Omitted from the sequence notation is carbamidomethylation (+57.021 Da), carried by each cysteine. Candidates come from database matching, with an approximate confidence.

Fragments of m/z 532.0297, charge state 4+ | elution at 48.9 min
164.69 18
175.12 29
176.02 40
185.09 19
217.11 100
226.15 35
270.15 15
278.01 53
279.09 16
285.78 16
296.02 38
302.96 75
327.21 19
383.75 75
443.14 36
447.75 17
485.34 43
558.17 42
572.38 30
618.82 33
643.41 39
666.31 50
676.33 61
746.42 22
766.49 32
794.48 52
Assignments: PDDD internal (443.14), y(4) (485.34), PDDDD internal (558.17), y(5) (572.38), b(11)^2 (618.82), y(6) (643.41), y(12)^2 (666.31), b(12)^2 (676.33), a(7) (766.49), b(7) (794.48)
Best hit: RKELGPLPDDDDMASPKLK
Estimated probability: 90%
Mods: none; Calculated monoisotopic mass: 2124.0885 Da; Explained intensity: 42%; Bond coverage: 6 of 18; Organism: Homo sapiens; Precursor neutral mass: 2124.090 Da; Residues the ladder does not order: R1-L7, P8-D11, P16-K19

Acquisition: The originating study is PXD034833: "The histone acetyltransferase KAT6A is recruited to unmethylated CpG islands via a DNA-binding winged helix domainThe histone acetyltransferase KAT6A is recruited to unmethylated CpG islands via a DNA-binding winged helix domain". The sample under study is from Homo sapiens. Protease used: trypsin. Instrument used: Q Exactive HF. Fragmentation used: HCD.